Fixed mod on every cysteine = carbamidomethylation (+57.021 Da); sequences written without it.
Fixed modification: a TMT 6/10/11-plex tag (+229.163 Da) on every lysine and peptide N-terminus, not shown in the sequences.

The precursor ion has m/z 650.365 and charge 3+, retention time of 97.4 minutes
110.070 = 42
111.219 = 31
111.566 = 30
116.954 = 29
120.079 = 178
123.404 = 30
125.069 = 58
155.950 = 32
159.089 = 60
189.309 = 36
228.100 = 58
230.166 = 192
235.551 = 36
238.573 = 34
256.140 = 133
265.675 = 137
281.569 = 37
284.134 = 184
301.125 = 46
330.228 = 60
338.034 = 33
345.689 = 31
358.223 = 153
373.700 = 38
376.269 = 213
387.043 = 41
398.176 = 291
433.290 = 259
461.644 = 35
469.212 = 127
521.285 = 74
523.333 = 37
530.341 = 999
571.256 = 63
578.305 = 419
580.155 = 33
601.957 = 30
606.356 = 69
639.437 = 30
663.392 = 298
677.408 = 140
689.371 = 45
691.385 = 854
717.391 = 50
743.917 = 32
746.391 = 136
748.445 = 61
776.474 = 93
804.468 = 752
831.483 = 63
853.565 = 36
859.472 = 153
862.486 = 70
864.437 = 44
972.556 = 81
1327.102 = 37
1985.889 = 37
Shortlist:
1. QYGIIPWNAFPGK | 0.99
Modified residues: only the fixed ones
Monoisotopic mass: 1948.0976 Da
Bonds covered: 11 of 12
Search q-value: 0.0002
From protein: Neuronal membrane glycoprotein M6-b (Gpm6b, P35803)
Protein positions: 231-243
Taxon: Mus musculus
Neutral mass: 1948.073 Da
Residues the ladder does not order: P6-W7
Ion assignments: 530.341 (y3), 691.385 (b4), 804.468 (b5), 578.305 (b3), 663.392 (a4), 398.176 (int(PWN)), 433.290 (y2), 376.269 (y1), 230.166 (intact tag), 284.134 (int(PW)), 120.079 (immonium F), 358.223 (b1), 677.408 (y4), 265.675 (y3 2+), 256.140 (int(PW-CO)), 469.212 (int(PWNA)), 776.474 (a5), 521.285 (b2), 862.486 (y6), 748.445 (y5), 330.228 (a1), 159.089 (immonium W), 301.125 (int(WN))

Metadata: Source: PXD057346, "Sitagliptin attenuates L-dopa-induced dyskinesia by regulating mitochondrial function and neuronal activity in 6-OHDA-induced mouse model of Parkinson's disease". The sample was obtained from Mus musculus. Conditions of this sample: run type: fraction series; material: striatum; mixed conditions: vehicle + L-dopa and sitagliptin + L-dopa; fraction: fraction 05. Proteins were subjected to digestion with trypsin. Spectra were recorded on Orbitrap Exploris 240 using HCD fragmentation.